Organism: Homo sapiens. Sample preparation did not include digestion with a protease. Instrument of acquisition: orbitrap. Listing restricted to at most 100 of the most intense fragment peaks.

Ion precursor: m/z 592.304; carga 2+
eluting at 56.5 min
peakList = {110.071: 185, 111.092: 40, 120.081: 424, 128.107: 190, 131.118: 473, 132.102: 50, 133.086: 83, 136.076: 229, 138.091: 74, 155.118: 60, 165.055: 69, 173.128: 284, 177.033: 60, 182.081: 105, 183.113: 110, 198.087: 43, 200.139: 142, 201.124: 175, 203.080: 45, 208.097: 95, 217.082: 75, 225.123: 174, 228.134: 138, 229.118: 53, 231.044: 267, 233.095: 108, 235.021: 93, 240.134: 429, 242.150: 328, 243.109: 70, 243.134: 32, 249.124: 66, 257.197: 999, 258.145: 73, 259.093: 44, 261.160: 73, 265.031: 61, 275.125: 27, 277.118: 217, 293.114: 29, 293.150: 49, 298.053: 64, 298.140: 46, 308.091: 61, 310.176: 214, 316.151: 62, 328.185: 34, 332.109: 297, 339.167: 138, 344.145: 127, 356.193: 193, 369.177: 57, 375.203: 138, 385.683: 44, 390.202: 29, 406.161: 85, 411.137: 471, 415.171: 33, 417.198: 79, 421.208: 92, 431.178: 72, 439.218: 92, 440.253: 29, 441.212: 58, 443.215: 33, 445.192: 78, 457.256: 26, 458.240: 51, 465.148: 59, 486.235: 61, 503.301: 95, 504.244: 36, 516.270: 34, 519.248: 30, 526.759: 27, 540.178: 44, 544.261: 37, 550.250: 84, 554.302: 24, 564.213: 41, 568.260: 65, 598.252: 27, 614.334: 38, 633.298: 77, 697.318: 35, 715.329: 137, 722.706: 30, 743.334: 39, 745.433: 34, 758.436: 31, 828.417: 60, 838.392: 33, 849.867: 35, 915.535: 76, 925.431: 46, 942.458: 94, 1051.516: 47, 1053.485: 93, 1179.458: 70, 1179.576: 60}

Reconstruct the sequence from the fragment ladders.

Neutral mass 1182.593 Da (precursor m/z 592.304, 2+).

Here is the y series, read from the C-terminus and starting from water plus a proton (19.018):
y1 182.081: +163.063 = Y
y2 310.176: +128.095 = K
y3 439.218: +129.042 = E
y4 568.260: +129.042 = E
y5 715.329: +147.069 = F
y6 828.417: +113.088 = L/I
y7 942.458: +114.041 = N
Beyond the last y ion, up to the whole peptide (MH+): 241.14 = a gap that may be L/I + Q (this step gives no order)

We read the b series from the N-terminus, starting from a proton (1.007):
b2 242.150: +241.143 = a gap that may be L/I + Q (this step gives no order)
b3 356.193: +114.043 = N

That gives [241.143]NLFEEKY; these steps do not settle the rest. L stands for leucine or isoleucine, which have the same mass.

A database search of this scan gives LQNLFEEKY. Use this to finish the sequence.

- LQ: calculated 241.143, observed 241.143
The whole peptide comes to 1182.592 Da, against 1182.593 measured.

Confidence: very high
Assigned peaks: 120.081 -> F immonium, 242.150 -> b2, 136.076 -> Y immonium, 310.176 -> y2, 356.193 -> b3, 225.123 -> b2-NH3, 375.203 -> NLF internal, 339.167 -> b3-NH3, 715.329 -> y5, 182.081 -> y1, 942.458 -> y7, 1053.485 -> y8-NH3, 439.218 -> y3, 421.208 -> y3-H2O, 406.161 -> FEE internal, 550.250 -> y4-H2O, 568.260 -> y4, 828.417 -> y6, 293.150 -> y2-NH3, 925.431 -> y7-NH3, 504.244 -> NLFE internal, 697.318 -> y5-H2O, 519.248 -> LFEE internal, 390.202 -> LFE internal, 526.759 -> y8-H2O++